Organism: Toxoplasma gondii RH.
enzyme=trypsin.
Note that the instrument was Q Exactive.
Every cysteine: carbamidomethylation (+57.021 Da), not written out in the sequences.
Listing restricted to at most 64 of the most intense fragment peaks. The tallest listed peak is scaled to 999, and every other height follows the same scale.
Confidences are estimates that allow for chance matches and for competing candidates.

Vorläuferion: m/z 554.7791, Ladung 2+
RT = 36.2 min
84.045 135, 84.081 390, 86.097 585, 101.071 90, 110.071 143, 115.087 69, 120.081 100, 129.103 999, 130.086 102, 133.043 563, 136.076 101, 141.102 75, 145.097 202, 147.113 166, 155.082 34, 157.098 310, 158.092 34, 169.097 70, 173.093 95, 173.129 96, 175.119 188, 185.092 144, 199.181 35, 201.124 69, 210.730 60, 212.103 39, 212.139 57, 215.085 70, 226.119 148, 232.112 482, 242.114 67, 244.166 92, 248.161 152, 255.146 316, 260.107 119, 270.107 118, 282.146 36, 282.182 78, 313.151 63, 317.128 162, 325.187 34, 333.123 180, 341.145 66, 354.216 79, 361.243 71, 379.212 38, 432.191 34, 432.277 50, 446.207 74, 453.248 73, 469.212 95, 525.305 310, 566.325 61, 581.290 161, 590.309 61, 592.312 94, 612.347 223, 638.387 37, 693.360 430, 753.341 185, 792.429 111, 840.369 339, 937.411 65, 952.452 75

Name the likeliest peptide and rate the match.
GVCVTCAITK
Match probability: 99%

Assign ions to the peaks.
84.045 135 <unassigned>, 84.081 390 <immonium K-17>, 86.097 585 <immonium L/I>, 101.071 90 <unassigned>, 110.071 143 <unassigned>, 115.087 69 <unassigned>, 120.081 100 <unassigned>, 129.103 999 <a2>, 130.086 102 <y1-17>, 133.043 563 <immonium C(cam)>, 136.076 101 <unassigned>, 141.102 75 <unassigned>, 145.097 202 <unassigned>, 147.113 166 <y1>, 155.082 34 <unassigned>, 157.098 310 <b2>, 158.092 34 <unassigned>, 169.097 70 <unassigned>, 173.093 95 <unassigned>, 173.129 96 <unassigned>, 175.119 188 <unassigned>, 185.092 144 <unassigned>, 199.181 35 <unassigned>, 201.124 69 <unassigned>, 210.730 60 <unassigned>, 212.103 39 <unassigned>, 212.139 57 <unassigned>, 215.085 70 <unassigned>, 226.119 148 <unassigned>, 232.112 482 <unassigned>, 242.114 67 <unassigned>, 244.166 92 <unassigned>, 248.161 152 <y2>, 255.146 316 <unassigned>, 260.107 119 <unassigned>, 270.107 118 <unassigned>, 282.146 36 <unassigned>, 282.182 78 <unassigned>, 313.151 63 <unassigned>, 317.128 162 <b3>, 325.187 34 <unassigned>, 333.123 180 <int TCA>, 341.145 66 <unassigned>, 354.216 79 <unassigned>, 361.243 71 <y3>, 379.212 38 <unassigned>, 432.191 34 <int VTCA>, 432.277 50 <y4>, 446.207 74 <int TCAI>, 453.248 73 <unassigned>, 469.212 95 <unassigned>, 525.305 310 <unassigned>, 566.325 61 <unassigned>, 581.290 161 <unassigned>, 590.309 61 <unassigned>, 592.312 94 <y5>, 612.347 223 <unassigned>, 638.387 37 <unassigned>, 693.360 430 <y6>, 753.341 185 <unassigned>, 792.429 111 <y7>, 840.369 339 <unassigned>, 937.411 65 <unassigned>, 952.452 75 <y8>

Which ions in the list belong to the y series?
y1, y2, y3, y4, y5, y6, y7 and y8.

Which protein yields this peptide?
DHHC zinc finger domain-containing protein (BN1205_014050, B9PY64), residues 588 to 597.